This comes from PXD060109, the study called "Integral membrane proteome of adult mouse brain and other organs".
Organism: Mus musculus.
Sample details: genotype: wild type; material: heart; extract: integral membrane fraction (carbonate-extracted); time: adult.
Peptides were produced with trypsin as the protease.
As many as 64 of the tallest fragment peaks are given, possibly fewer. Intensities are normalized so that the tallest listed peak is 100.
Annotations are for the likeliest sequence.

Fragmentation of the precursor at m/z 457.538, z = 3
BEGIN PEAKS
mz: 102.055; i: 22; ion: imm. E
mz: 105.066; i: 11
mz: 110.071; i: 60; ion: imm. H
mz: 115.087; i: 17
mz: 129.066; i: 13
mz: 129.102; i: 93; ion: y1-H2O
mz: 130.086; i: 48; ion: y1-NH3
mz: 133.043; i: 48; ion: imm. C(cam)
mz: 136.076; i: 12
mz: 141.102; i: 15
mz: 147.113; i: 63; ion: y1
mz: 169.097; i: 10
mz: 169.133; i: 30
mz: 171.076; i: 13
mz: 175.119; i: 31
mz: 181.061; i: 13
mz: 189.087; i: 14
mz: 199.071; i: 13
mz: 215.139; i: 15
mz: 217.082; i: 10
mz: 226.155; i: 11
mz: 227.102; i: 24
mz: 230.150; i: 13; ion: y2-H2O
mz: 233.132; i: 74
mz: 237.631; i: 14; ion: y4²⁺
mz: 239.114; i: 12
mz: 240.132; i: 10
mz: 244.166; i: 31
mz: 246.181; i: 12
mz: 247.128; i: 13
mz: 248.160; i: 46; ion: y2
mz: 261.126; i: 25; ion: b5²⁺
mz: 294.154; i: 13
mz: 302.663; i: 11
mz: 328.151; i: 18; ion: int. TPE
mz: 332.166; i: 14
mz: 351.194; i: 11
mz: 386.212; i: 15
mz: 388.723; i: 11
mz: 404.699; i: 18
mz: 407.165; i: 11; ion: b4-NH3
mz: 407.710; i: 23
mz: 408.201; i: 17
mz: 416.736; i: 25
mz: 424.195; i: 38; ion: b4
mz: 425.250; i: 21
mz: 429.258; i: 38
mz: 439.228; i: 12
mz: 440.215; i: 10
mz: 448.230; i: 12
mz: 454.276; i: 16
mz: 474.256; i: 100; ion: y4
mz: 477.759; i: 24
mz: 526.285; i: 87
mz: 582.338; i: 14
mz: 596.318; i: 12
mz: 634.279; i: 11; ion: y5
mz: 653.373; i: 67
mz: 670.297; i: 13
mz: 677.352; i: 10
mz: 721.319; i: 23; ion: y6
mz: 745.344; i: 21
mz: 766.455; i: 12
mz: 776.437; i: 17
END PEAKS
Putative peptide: ANHTPESC[+57.0215]PETK [confident]
Modifications: carbamidomethylation on C8 | Calculated mass: 1369.5932 Da | Matched intensity: 40% | Cleavages seen: 7 of 11 | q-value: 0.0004 | Source protein: Titin (Ttn, A2ASS6) | Residues: 18951-18962 | Observed mass: 1369.592 Da